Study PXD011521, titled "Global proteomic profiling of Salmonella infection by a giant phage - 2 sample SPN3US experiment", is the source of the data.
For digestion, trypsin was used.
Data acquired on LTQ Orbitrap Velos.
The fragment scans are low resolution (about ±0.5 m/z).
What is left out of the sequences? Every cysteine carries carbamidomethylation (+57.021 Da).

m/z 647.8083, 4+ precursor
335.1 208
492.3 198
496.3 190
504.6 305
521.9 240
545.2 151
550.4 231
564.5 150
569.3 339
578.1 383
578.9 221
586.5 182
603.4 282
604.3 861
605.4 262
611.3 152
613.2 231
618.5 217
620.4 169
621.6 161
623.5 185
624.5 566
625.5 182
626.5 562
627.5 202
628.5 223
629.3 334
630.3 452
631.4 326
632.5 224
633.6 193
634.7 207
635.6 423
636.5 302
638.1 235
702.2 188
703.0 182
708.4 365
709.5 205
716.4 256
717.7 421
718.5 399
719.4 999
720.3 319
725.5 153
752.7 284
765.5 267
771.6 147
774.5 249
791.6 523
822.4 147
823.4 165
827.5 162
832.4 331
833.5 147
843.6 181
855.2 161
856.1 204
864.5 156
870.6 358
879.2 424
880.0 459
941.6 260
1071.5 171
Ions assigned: 335.1 y3; 604.3 y6; 719.4 y7; 832.4 y8; 521.9 y10++; 550.4 y11++; 717.7 y14++; 791.6 y15++; 545.2 b5; 708.4 b6; 879.2 b16++; 822.4 b7 or b15++; 605.4 y6 M+1; 709.5 b6 M+1; 720.3 y7 M+1; 833.5 y8 M+1
Putative peptide: DRGDTYNGQFFTSGPLIDGVLGMK (prob. 90%)
PTMs: none
Monoisotopic mass: 2587.2377 Da
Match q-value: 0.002